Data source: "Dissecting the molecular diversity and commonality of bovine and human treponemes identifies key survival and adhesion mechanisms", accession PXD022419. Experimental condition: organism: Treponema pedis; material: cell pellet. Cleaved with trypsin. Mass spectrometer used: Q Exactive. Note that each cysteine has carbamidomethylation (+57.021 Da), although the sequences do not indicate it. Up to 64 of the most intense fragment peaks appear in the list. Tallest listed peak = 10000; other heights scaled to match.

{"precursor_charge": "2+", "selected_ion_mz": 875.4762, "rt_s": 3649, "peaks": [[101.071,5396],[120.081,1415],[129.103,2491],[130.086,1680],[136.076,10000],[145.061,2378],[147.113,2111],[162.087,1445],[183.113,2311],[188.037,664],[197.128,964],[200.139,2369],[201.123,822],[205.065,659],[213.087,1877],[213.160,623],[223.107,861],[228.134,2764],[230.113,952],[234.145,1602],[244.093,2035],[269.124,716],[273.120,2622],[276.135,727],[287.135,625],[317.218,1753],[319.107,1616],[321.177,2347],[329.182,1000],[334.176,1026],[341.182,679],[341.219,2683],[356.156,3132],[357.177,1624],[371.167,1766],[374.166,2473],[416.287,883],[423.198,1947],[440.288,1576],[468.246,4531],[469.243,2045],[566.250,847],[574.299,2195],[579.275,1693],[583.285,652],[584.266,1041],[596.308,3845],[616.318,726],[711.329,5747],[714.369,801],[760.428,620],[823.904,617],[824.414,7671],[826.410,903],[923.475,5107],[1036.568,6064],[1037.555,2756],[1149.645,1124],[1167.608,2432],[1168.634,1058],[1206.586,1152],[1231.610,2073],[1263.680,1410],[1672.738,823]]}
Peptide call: SGQTLNILVIDQFSSK
ID confidence: firm, 99%
Other candidates: n/a
Modified residues: none
Chemical formula: C77H128N20O26
Share of listed intensity explained: 65%
Cleavages seen: 14 of 15
Peak labels: 824.41 is y7, 1036.57 is y9, 711.33 is y6, 101.07 is imm(Q), 923.48 is y8, 468.25 is y4, 596.31 is y5, 356.16 is b4-H2O, 228.13 is LN internal, 341.22 is LNI internal, 273.12 is b3, 129.10 is y1-H2O, 374.17 is b4, 145.06 is b2, 200.14 is LN-CO internal, 321.18 is y3, 147.11 is y1, 469.24 is b5-H2O, 244.09 is DQ internal, 579.28 is y5-NH3, 130.09 is y1-NH3, 357.18 is IDQ internal, 234.15 is y2, 440.29 is NILV internal, 120.08 is imm(F), 1263.68 is y11, 1149.65 is y10, 584.27 is b6-NH3, 329.18 is TLN internal, 230.11 is QT internal, 276.14 is QF internal, 269.12 is GQT-H2O internal, 583.29 is b6-H2O, 287.14 is GQT internal, 213.16 is LV internal